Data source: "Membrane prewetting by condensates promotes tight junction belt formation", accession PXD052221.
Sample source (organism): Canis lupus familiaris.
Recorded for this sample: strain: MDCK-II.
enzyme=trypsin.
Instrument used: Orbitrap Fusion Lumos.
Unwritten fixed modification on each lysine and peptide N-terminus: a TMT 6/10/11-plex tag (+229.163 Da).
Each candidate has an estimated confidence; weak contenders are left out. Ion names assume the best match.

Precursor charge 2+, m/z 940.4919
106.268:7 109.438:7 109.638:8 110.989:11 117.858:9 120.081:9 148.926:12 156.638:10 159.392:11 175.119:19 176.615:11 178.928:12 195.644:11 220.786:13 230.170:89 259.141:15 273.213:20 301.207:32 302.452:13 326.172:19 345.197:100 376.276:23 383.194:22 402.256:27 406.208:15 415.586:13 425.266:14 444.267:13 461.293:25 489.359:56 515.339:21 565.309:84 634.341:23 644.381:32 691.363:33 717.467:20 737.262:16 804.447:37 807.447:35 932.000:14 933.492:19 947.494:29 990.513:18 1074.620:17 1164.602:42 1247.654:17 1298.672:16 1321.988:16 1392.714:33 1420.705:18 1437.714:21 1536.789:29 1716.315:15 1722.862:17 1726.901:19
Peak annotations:
mz,ion
175.119,y1 +R
565.309,y5
947.494,y9
345.197,b1 +D
444.267,b2 +V
634.341,b3 +W[Trp->Kynurenin]
691.363,b4 +G
804.447,b5 +I
933.492,b6 +E
990.513,b7 +G
259.141,y2-NH3
406.208,y3-NH3
326.172,int(PID)
383.194,int(GPID)
120.081,F immonium
230.170,cleaved tag
Best match: DVW[Trp->Kynurenin]GIEGPIDAAFTR
Confidence: strong
Elemental formula: C82[13C]4H131N20[15N]O26
Calculated mass: 1878.9679 Da
Explained intensity: 42%
Precursor neutral mass: 1878.969 Da
Order not shown by the fragments: P8-D10, A11-T14